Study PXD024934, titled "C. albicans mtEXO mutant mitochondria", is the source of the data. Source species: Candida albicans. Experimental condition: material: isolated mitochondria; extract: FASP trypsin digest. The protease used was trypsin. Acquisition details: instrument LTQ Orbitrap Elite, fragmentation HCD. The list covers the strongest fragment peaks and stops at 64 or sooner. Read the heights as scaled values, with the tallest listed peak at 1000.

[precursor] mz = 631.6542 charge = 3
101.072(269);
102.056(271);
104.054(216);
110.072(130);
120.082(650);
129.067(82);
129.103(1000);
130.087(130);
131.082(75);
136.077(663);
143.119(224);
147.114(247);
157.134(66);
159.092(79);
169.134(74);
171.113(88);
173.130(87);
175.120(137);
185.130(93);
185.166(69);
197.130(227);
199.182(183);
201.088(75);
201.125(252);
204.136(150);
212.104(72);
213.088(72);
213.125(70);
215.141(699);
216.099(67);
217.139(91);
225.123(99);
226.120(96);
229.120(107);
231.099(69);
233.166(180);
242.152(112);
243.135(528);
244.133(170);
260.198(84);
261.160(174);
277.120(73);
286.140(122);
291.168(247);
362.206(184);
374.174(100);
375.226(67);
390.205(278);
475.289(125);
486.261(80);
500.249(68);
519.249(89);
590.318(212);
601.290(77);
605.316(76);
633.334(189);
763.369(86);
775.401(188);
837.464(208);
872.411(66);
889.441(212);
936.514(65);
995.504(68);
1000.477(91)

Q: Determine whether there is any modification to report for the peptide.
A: Negative.

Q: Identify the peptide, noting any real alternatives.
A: LEFLEMLQNGQDLASGK (prob. 99%)

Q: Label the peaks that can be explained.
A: y1 = 147.114, y2 = 204.136, y3 = 291.168, y4 = 362.206, y5 = 475.289, y6 = 590.318, y8 = 775.401, y9 = 889.441, b2 = 243.135, b3 = 390.205, b6 = 763.369, y1-H2O = 129.103, y1-NH3 = 130.087, y9-NH3 = 872.411, y10-NH3 = 1000.477, y10-H2O++ = 500.249, b2-H2O = 225.123, a2 = 215.141, internal-ASG = 216.099, internal-LEM = 374.174, internal-EFLE = 519.249, Q immonium = 101.072, E immonium = 102.056, M immonium = 104.054, F immonium = 120.082

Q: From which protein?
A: Uncharacterized protein (EMF1, A0A1D8PQ33), residues 255 to 271.